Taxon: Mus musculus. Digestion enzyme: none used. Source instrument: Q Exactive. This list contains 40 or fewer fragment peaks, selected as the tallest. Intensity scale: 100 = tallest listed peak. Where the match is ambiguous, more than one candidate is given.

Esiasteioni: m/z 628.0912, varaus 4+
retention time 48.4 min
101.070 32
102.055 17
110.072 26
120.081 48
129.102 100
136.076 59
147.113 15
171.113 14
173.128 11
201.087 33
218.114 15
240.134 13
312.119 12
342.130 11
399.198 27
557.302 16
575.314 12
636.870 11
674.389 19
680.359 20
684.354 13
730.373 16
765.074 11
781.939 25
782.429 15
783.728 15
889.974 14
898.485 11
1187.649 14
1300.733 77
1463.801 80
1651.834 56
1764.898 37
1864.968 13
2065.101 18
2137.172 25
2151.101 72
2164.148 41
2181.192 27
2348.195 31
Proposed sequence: NKDIRKFLDGIYVSEKGTVQQA
Estimated confidence: 0.90
Alternatives: none
Elemental formula: C111H181N31O35 | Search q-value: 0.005 | Order not shown by the fragments: N1-I4, R5-G10, S14-E15, K16-T18, Q21-A22
Interpreted peaks: 101.070 (Q immonium); 102.055 (E immonium); 120.081 (F immonium); 136.076 (Y immonium); 171.113 (internal-GI); 201.087 (y2-NH3); 218.114 (y2); 557.302 (b9-NH3^2+); 680.359 (y18^3+); 781.939 (b13^2+); 889.974 (b15^2+); 1187.649 (b10); 1300.733 (b11); 1463.801 (b12); 1864.968 (y17-H2O); 2065.101 (b18); 2164.148 (b19)